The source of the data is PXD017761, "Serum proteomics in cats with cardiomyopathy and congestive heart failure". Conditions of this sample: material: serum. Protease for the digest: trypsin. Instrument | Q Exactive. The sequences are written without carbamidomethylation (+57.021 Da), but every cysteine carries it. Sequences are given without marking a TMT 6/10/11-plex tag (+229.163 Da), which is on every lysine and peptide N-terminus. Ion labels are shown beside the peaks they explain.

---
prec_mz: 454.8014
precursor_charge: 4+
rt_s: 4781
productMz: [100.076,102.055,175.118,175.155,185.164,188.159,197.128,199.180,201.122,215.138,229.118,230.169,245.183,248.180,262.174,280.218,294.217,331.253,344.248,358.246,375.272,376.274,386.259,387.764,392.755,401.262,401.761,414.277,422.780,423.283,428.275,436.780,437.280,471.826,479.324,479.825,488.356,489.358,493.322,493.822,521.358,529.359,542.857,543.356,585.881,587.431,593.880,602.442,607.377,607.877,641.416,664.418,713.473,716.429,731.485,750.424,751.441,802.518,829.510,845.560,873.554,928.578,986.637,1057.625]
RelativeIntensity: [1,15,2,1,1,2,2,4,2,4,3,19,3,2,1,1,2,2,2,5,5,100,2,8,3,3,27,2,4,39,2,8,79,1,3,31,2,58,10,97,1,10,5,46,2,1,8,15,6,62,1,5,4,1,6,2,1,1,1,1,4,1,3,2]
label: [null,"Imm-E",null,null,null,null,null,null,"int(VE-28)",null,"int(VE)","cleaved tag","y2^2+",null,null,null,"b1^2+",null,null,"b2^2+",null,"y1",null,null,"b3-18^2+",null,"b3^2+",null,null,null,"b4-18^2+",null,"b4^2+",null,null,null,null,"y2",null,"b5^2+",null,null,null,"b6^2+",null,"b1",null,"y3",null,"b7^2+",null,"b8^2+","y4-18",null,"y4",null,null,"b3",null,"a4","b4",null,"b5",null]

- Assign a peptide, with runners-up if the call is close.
  KQSALVELLK (near certain, 99%)

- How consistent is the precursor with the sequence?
  Calc. m/z 454.8023, error -2.0 ppm.

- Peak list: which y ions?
  y1, y2, y3 and y4.

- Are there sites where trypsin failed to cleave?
  No cut occurred after K1, so the count is 1.